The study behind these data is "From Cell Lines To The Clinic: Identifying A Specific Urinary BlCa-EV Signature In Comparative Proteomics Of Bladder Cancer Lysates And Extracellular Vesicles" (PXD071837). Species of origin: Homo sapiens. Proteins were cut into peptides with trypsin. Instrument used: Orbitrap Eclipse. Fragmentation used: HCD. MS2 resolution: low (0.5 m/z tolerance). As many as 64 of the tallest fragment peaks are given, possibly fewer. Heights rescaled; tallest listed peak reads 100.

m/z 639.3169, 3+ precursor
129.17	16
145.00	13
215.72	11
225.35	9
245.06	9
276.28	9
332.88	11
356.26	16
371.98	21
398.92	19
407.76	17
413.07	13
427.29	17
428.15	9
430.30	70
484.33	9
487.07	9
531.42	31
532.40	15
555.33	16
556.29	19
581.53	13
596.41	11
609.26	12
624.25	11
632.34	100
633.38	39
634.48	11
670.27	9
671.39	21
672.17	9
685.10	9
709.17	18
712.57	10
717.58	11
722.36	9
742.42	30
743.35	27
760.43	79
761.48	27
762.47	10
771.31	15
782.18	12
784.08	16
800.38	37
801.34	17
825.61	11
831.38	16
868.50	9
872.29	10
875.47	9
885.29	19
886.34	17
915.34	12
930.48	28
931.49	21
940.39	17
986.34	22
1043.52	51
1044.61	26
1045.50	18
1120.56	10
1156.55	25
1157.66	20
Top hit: KVQAEDEAN[+0.9840]GLQTTPASR - 85%
Error: +0.3 ppm; Backbone bonds with an ion: 11 of 17; Organism: Homo sapiens; Measured neutral mass: 1914.929 Da; Residues whose order the peaks leave open: K1-Q3, A8-N9, P15-R18
Fragment ions: 215.72 y4++ | 356.26 b3 | 427.29 b4 | 430.30 y4 | 531.42 y5 | 532.40 y5 isotope | 556.29 b5 | 632.34 y6 | 633.38 y6 isotope | 671.39 b6 | 742.42 y7-H2O | 760.43 y7 | 761.48 y7 isotope | 800.38 b7 | 801.34 b7 isotope | 930.48 y9 | 931.49 y9 isotope | 1043.52 b10 | 1044.61 b10 isotope | 1156.55 b11 | 1157.66 b11 isotope